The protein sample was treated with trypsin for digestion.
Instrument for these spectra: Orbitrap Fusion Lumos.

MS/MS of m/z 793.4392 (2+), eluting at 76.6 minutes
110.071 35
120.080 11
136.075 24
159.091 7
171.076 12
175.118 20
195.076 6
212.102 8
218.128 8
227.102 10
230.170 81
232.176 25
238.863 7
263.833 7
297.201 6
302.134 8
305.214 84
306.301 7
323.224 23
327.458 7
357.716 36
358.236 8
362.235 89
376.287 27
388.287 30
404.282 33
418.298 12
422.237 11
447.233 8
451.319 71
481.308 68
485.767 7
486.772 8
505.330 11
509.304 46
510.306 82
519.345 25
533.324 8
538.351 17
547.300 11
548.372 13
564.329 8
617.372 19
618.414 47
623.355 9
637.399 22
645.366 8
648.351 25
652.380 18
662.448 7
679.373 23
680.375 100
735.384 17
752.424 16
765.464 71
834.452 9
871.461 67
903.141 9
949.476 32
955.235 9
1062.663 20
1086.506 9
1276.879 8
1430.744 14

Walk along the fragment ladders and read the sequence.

The 2+ precursor ion, m/z 793.4392, has neutral mass 1584.864 Da.

Here is the y series, read from the C-terminus and starting from water plus a proton (19.018):
y1 451.319: +432.301 = K(+304.21)
y2 637.399: +186.080 = W
y3 752.424: +115.025 = D
Between the last y ion and the whole peptide (MH+): 833.45 = a gap of unknown composition

b ions: N-terminus first, starting mass one proton (1.007):
b1 404.282: +403.275 = V with the terminal +304.21
b2 533.324: +129.042 = E
b3 648.351: +115.027 = D
b4 735.384: +87.033 = S
b5 834.452: +99.068 = V
b6 949.476: +115.024 = D
From the end of the b ladder to the whole peptide (MH+, less water): 618.38 = possibly K(+304.21) + W (order not shown)

Matched peptide: [+304.2071]-VEDSVDWK[+304.2071]. Calculated mass: 1584.864 Da.

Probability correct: 99%
Labelled peaks: y1 +K[+304.2071] 451.32, y2 +W 637.40, y3 +D 752.42, b1 +[+304.2071]-V 404.28, b2 +E 533.32, b3 +D 648.35, b4 +S 735.38, b5 +V 834.45, b6 +D 949.48, a1 376.29, a2 505.33, imm(W) 159.09, whole tag 305.21